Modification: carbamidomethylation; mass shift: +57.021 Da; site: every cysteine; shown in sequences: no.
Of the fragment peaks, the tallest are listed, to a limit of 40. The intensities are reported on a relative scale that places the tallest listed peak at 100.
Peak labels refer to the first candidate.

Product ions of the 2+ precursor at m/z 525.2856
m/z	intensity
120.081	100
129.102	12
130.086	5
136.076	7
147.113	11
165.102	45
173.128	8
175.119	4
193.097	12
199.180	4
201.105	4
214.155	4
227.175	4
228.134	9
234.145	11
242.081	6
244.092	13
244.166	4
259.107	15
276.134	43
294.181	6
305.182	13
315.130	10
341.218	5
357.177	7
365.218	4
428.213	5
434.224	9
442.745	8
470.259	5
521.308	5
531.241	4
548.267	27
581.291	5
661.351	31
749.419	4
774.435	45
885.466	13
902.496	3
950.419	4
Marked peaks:
147.113,y1
234.145,y2
305.182,y3
434.224,y4
548.267,y5
661.351,y6
774.435,y7
902.496,y8
276.134,b2
129.102,y1-H2O
130.086,y1-NH3
531.241,y5-NH3
885.466,y8-NH3
442.745,y8-H2O 2+
259.107,b2-NH3
199.180,int II-CO
227.175,int II
228.134,int IN
244.092,int NE
315.130,int NEA
341.218,int IIN
357.177,int INE
428.213,int INEA
470.259,int IINE
120.081,Imm-F
Shortlist:
1. FQIINEASK, probability 99%
Mods: none
Chemical formula: C47H76N12O15
Explained intensity: 77%
Source protein: Neutral alpha-glucosidase C (GANC, Q8TET4)
Species: Homo sapiens
Observed mass: 1048.557 Da
Order not shown by the fragments: none

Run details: Species sampled: Homo sapiens. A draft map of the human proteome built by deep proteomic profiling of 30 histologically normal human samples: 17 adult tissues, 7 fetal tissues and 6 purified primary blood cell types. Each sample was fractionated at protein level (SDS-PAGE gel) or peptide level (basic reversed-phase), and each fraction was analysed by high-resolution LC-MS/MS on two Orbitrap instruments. Recorded for this sample: clinical group: histologically normal; time: adult; material: B cells; extract: basic reversed-phase peptide fractionation; method: basic reversed-phase fractionation, LTQ Orbitrap Elite; fraction: 11. The protease here was trypsin. Fragmentation: HCD.